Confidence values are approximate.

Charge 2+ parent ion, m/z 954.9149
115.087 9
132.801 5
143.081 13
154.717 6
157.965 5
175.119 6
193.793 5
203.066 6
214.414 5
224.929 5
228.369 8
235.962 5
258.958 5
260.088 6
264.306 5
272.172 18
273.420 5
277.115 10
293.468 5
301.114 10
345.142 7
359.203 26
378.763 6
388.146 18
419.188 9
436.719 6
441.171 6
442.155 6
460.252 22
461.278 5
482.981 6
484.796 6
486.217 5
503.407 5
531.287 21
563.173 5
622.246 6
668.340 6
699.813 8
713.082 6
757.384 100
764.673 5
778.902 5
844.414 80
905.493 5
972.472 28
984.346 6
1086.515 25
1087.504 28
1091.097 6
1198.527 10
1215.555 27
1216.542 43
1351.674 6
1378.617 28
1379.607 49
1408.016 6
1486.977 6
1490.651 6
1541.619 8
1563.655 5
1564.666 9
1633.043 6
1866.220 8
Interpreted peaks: 175.119 y1; 272.172 y2; 359.203 y3; 460.252 y4; 531.287 y5; 757.384 y7; 844.414 y8; 972.472 y9; 1087.504 y10; 1216.542 y11; 1379.607 y12; 143.081 b2; 345.142 b4; 1198.527 y11-18; 1490.651 y13-17; 115.087 a2; 203.066 int. SD; 260.088 int. SDG; 301.114 int. DGQ; 388.146 int. SDGQ; 486.217 int. PEATS
Candidate: AASDGQYEN[Deamidated]QSPEATSPR
Probability: 70%
Competing matches: AASDGQ[Deamidated]YENQSPEATSPR (prob. 25%)
The doubt is over which residue is modified.
Organism: Homo sapiens
Observed mass: 1907.815 Da

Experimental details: This sample is of Homo sapiens origin. Sample conditions: clinical group: histologically normal; time: adult; material: prostate; extract: basic reversed-phase peptide fractionation; method: basic reversed-phase fractionation, LTQ Orbitrap Elite; fraction: 09. The protease here was trypsin. Ions fragmented via HCD.